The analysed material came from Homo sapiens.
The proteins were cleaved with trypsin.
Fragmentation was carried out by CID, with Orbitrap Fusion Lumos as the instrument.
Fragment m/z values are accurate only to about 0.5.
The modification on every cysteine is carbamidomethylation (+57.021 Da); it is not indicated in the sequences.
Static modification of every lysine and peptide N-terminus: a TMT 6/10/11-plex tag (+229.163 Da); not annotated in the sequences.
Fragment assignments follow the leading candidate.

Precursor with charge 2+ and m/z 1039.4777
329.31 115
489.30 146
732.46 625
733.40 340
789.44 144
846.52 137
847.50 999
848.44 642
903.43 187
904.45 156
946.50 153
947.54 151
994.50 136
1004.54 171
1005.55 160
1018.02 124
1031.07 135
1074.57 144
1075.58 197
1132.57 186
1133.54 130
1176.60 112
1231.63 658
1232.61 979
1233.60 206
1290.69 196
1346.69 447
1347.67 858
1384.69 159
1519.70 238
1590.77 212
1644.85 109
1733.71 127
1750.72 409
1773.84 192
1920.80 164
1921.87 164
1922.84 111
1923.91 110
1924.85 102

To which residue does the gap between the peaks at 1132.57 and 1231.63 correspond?
The spacing comes out at 99.06. That corresponds to valine (V), residue mass 99.07.

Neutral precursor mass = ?
Take the m/z, subtract 1.00728, multiply what remains by 2, and you get 2076.941 Da.

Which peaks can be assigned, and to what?
329.31 b1, 489.30 b2, 732.46 b5, 733.40 b5+i, 789.44 y7, 846.52 y8, 847.50 b6, 848.44 b6+i, 903.43 y9, 946.50 b7, 1004.54 y10, 1074.57 b8, 1132.57 y11, 1133.54 y11+i, 1231.63 y12, 1232.61 b10, 1233.60 b10+i, 1346.69 y13

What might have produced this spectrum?
VCAGDDVQTGGPGAEEMR (confidence 99%)

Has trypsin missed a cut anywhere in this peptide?
Count: 0.